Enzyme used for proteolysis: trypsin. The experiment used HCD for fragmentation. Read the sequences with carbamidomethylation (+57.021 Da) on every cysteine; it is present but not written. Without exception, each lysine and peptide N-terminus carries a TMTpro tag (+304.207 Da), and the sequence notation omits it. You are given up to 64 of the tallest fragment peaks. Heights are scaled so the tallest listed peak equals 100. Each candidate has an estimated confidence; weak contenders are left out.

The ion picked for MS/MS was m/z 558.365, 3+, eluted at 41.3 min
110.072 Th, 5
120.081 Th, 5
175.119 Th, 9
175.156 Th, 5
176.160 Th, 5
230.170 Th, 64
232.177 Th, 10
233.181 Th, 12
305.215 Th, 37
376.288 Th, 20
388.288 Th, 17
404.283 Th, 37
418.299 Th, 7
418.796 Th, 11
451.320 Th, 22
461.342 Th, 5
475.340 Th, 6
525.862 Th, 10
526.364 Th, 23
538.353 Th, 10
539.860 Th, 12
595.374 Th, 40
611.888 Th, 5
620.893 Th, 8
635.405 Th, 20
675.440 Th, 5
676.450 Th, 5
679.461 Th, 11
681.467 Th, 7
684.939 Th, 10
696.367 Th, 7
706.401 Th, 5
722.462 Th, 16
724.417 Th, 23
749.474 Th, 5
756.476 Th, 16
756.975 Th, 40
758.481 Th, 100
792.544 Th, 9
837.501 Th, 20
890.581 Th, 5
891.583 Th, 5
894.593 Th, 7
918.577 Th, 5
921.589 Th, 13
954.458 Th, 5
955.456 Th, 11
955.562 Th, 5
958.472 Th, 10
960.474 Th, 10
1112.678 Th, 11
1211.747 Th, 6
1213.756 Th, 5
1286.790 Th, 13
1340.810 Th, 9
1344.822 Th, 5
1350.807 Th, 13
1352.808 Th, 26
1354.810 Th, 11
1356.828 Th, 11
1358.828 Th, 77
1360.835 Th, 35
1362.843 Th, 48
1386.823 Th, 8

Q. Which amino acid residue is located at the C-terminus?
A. Lysine, written K.

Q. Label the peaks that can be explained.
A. 451.320 -> y1 +K, 538.353 -> y2 +S, 595.374 -> y3 +G, 724.417 -> y4 +E, 837.501 -> y5 +L, 635.405 -> y6^2+ +K, 404.283 -> b1 +V, 418.796 -> b2^2+ +K, 475.340 -> b3^2+ +L, 539.860 -> b4^2+ +E, 611.888 -> b6^2+ +GS, 706.401 -> y4-18, 376.288 -> a1, 675.440 -> internal KLE, 305.215 -> cleaved tag

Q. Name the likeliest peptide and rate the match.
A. VKLEGSK (confidence 0.99)